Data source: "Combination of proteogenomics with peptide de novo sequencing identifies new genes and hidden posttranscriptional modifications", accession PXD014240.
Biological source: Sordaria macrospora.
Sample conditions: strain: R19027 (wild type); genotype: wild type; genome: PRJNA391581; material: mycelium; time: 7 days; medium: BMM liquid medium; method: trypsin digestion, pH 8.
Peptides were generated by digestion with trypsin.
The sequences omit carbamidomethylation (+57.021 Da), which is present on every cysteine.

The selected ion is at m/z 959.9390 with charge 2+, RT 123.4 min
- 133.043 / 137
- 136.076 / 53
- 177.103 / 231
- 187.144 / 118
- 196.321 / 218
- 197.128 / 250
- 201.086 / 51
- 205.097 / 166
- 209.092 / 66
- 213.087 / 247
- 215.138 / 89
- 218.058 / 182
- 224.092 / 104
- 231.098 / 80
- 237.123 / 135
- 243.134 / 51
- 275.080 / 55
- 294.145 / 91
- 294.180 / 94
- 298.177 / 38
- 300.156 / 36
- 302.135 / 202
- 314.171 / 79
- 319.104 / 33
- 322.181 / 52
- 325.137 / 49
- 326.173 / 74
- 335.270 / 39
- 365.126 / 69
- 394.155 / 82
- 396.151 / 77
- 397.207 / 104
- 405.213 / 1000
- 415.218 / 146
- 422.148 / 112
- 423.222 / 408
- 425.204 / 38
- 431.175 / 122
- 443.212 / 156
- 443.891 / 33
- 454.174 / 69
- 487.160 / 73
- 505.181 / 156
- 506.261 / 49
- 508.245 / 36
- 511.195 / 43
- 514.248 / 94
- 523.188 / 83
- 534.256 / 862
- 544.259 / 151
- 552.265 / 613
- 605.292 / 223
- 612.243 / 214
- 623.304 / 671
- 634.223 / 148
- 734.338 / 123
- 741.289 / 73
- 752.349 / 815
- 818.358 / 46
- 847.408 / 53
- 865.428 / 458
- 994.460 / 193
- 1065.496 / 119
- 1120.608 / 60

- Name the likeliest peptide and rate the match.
  [Gln->pyro-Glu]-QPLTEAEIEAIETGCGFA
Estimated confidence: 0.99
Alternative assignments: none

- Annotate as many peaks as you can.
  133.04 is immonium C(cam), 177.10 is internal-GF-28, 187.14 is internal-LT-28, 197.13 is internal-LT-18, 201.09 is internal-EA, 205.10 is internal-GF, 209.09 is b2, 213.09 is internal-TE-18, 215.14 is internal-LT, 218.06 is internal-GC, 231.10 is internal-TE, 237.12 is y2, 243.13 is internal-EI, 275.08 is internal-GCG, 294.15 is y3, 294.18 is a3, 302.14 is internal-TEA, 314.17 is internal-AEI, 319.10 is internal-TGC, 365.13 is internal-CGF, 405.21 is b4-18, 415.22 is internal-LTEA, 422.15 is internal-GCGF, 423.22 is b4, 431.18 is internal-TEAE, 443.21 is internal-EAEI, 454.17 is y4, 511.20 is y5, 534.26 is b5-18, 552.27 is b5, 605.29 is b6-18, 612.24 is y6, 623.30 is b6, 734.34 is b7-18, 741.29 is y7, 752.35 is b7, 847.41 is b8-18, 865.43 is b8, 994.46 is b9, 1065.50 is b10

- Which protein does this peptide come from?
  Mitochondrial ribosomal protein (SMACR_03610, A0A8S9A537), residues 112 to 129.

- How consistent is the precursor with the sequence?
  Calculation gives m/z 959.9406, hence an error of -1.6 ppm.

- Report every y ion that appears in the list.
  y2, y3, y4, y5, y6 and y7.

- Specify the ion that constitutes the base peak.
  The signal at m/z 405.213 corresponds to b4-18, namely the first 4 residues (QPLT), charge 1+ after loss of water.